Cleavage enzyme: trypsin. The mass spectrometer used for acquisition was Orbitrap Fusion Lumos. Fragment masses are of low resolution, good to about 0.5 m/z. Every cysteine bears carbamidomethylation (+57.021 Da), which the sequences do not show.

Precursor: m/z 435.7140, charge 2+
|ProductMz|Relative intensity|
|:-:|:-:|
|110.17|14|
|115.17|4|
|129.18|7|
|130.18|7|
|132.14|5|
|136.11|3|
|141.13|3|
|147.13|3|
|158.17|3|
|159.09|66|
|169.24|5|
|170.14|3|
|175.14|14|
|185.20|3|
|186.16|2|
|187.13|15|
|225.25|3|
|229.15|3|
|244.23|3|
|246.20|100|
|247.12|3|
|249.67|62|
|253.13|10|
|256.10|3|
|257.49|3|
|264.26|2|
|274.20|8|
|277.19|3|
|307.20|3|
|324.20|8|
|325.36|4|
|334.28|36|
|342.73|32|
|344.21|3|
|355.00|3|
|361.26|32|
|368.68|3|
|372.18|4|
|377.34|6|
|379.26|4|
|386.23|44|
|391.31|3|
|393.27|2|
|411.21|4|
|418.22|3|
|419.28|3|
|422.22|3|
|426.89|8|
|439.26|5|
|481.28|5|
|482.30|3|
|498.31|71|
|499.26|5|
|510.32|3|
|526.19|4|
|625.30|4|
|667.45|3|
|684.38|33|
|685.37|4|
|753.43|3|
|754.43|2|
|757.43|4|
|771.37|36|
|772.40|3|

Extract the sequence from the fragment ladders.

The 2+ precursor ion, m/z 435.7140, has neutral mass 869.413 Da.

Starting from water plus a proton (19.018), the y series reads from the C-terminus:
y1 175.14: +156.12 = R
y2 246.20: +71.06 = A
y3 361.26: +115.06 = D
y4 498.31: +137.05 = H
y5 684.38: +186.07 = W
y6 771.37: +86.99 = S
MH+ exceeds the last y ion by 99.05, corresponding to V

b series (read from the N-terminus; start 1.007, a proton):
b? 187.13: +186.12 = a gap consistent with W, or A + D, or E + G, or S + V
b? 510.32: +323.19 = a gap consistent with C(+57.02) + Y, or H + W
b? 625.30: +114.98 = D
Subtract the last b ion from the whole peptide (MH+, less water): 227.11 = a gap consistent with A + R, or K/Q + V, or L/I + N

Record: peptide VSWHDAR, matched; mass 869.414 Da, calculated.

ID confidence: 0.99
Fragment ions: y2 246.20, y4 498.31, Imm-W 159.09, y4++ 249.67, y6++ 386.23, y6 771.37, y5 684.38, y5++ 342.73, y3 361.26, b2 187.13, Imm-H 110.17, y1 175.14, y4-NH3 481.28, y4 isotope 499.26, y5 isotope 685.37, b5 625.30, y2-NH3 229.15, y6 isotope 772.40, y6-H2O 753.43, y1-NH3 158.17, y3-NH3 344.21, b4 510.32